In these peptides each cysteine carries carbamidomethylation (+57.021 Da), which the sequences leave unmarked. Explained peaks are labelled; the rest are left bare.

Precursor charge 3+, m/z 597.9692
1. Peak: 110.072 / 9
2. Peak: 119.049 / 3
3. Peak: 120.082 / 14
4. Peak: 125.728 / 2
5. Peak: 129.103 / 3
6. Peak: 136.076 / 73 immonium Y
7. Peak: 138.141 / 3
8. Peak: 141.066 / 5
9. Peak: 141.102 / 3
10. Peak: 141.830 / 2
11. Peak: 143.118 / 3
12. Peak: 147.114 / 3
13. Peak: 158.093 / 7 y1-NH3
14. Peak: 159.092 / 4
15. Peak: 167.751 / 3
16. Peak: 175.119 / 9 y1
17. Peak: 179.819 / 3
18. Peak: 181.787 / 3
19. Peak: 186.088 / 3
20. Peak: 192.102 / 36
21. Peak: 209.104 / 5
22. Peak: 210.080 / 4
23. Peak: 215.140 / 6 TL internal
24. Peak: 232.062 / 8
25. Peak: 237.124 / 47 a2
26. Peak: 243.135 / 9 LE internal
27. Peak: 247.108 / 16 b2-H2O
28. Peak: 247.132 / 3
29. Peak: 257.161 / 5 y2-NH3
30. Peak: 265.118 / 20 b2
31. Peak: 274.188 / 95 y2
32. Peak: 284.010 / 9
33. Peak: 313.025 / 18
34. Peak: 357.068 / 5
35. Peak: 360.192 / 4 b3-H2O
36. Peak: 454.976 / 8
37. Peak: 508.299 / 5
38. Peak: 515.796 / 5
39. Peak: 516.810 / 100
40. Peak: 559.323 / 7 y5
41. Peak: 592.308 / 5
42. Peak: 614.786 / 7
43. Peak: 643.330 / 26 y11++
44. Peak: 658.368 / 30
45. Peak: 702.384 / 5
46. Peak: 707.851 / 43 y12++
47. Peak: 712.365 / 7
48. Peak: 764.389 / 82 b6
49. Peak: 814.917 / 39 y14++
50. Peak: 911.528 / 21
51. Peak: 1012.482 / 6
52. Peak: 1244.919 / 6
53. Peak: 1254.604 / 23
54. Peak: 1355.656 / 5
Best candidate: YTLETRPN[Deamidated]QEGIDVR (prob. 60%); alternatively YTLETRPNQ[Deamidated]EGIDVR (prob. 35%)
Positional isomers that this scan does not fully resolve.
Protein match: Insulin-degrading enzyme (IDE, P14735); Position in protein: 224-238; Organism: Homo sapiens; Precursor neutral mass: 1790.886 Da

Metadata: Species of origin: Homo sapiens. The proteins had been digested by trypsin. Fragmentation by HCD.